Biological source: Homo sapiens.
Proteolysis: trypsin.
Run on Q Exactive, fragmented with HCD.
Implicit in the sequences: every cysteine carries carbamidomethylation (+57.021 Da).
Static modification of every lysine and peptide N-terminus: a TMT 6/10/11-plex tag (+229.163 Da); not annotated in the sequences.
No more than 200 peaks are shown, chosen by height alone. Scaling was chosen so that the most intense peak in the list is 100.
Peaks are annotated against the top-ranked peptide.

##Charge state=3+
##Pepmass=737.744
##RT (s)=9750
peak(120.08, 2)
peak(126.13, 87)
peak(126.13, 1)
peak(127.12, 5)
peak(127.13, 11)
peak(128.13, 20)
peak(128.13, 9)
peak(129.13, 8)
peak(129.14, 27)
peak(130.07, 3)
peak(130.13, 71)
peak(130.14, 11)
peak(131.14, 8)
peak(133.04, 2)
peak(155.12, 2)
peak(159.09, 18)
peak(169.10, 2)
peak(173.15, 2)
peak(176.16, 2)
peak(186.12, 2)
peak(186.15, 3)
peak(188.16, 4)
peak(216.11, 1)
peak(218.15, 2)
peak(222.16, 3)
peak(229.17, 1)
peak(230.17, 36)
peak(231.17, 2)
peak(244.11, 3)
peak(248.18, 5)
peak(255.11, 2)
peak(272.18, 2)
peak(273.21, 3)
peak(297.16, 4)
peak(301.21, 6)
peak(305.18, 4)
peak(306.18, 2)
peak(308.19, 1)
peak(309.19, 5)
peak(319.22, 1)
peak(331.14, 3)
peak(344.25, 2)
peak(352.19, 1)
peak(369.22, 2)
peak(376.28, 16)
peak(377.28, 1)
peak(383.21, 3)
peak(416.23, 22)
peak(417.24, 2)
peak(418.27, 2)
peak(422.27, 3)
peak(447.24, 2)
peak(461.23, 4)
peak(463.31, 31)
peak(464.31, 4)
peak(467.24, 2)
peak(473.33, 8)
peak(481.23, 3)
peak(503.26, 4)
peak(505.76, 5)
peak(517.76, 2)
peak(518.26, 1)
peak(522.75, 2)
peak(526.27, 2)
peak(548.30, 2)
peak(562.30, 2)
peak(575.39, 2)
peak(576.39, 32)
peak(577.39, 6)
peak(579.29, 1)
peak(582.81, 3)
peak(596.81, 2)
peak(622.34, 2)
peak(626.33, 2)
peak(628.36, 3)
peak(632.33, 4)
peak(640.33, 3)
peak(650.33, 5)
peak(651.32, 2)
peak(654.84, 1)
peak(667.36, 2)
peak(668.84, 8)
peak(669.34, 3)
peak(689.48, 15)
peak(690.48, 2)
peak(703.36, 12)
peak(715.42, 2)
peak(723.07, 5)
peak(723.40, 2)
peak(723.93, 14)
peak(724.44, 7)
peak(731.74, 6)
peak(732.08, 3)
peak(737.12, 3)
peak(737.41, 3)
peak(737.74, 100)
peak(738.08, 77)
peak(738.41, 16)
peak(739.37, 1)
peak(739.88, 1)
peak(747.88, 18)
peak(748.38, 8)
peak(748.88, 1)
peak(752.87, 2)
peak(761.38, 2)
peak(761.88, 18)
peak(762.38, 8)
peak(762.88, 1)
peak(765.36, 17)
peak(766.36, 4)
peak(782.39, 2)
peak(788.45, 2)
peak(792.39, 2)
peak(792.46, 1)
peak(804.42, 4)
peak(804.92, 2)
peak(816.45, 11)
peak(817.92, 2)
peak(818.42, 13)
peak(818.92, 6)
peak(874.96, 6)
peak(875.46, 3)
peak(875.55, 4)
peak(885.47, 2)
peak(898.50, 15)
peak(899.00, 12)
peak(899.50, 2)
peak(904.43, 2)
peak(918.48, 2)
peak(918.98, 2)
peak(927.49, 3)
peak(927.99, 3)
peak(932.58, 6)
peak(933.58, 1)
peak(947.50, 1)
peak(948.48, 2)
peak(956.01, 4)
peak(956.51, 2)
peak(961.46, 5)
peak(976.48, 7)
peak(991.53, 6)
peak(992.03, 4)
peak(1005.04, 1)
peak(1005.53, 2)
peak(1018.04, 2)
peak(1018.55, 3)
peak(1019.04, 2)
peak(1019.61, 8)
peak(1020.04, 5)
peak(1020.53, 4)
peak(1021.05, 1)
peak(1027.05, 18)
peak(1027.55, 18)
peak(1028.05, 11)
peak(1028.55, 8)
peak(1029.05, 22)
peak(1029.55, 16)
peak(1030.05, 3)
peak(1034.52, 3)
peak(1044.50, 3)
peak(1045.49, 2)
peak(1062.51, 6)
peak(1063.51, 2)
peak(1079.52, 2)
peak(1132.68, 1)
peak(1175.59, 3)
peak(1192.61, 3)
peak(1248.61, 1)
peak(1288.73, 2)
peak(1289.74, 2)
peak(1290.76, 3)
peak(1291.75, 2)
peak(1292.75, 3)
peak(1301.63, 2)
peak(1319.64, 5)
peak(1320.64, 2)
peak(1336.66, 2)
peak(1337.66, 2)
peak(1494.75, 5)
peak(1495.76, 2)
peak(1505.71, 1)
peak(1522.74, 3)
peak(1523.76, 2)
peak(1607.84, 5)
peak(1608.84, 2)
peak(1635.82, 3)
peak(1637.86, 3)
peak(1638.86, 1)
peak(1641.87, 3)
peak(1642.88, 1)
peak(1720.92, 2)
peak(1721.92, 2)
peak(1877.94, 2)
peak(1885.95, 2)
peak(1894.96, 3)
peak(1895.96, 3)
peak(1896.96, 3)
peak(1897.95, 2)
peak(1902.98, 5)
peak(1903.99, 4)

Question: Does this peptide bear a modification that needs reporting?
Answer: No.

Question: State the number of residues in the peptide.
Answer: 16 residues in total.

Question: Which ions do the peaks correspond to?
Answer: 120.08 (imm. F) | 126.13 (reporter) | 126.13 (reporter) | 127.12 (reporter) | 127.13 (reporter) | 128.13 (reporter) | 128.13 (reporter) | 129.13 (reporter) | 129.14 (reporter) | 130.13 (reporter) | 130.14 (reporter) | 131.14 (reporter) | 159.09 (imm. W) | 216.11 (int. GW-CO) | 230.17 (tag ion) | 231.17 (tag ion+i) | 244.11 (int. GW) | 273.21 (a1) | 301.21 (b1) | 331.14 (int. SGW) | 376.28 (y1) | 377.28 (y1+i) | 416.23 (b2) | 417.24 (b2+i) | 461.23 (b6^2) | 463.31 (y2) | 464.31 (y2+i) | 481.23 (b7-NH3^2) | 503.26 (b3) | 576.39 (y3) | 577.39 (y3+i) | 596.81 (b9^2) | 622.34 (a4) | 632.33 (b4-H2O) | 640.33 (b10^2) | 650.33 (b4) | 668.84 (b11^2) | 669.34 (b11^2+i) | 689.48 (y4) | 690.48 (y4+i) | 715.42 (y11-NH3^2) | 723.93 (y11^2) | 724.44 (y11^2+i) | 731.74 (parent-H2O^3) | 732.08 (parent-H2O^3+i) | 737.74 (parent^3) | 738.08 (parent^3+i) | 738.41 (parent^3+2i) | 752.87 (b12-H2O^2) | 761.88 (b12^2) | 762.38 (b12^2+i) | 762.88 (b12^2+2i) | 765.36 (b5) | 766.36 (b5+i) | 818.42 (b13^2) | 818.92 (b13^2+i) | 874.96 (b14^2) | 875.46 (b14^2+i) | 875.55 (y5) | 898.50 (y14^2) | 899.00 (y14^2+i) | 899.50 (y14^2+2i) | 904.43 (b6-NH3) | 918.48 (b15^2) | 918.98 (b15^2+i) | 932.58 (y6) | 933.58 (y6+i) | 947.50 (y15-NH3^2) | 956.01 (y15^2) | 956.51 (y15^2+i) | 961.46 (b7-NH3) | 1019.61 (y7) | 1062.51 (b8-NH3) | 1063.51 (b8-NH3+i) | 1079.52 (b8) | 1132.68 (y8) | 1175.59 (b9-NH3) | 1192.61 (b9) | 1290.76 (y10) | 1319.64 (b11-NH3) | 1320.64 (b11-NH3+i) | 1336.66 (b11) | 1337.66 (b11+i) | 1494.75 (a12) | 1495.76 (a12+i) | 1505.71 (b12-NH3) | 1522.74 (b12) | 1523.76 (b12+i) | 1607.84 (a13) | 1608.84 (a13+i) | 1635.82 (b13)

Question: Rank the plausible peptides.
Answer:
* ADSFDRGTLSGWILSK (prob. 0.99)

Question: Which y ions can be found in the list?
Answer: y1, y2, y3, y4, y5, y6, y7, y8, y10, y11, y14 and y15.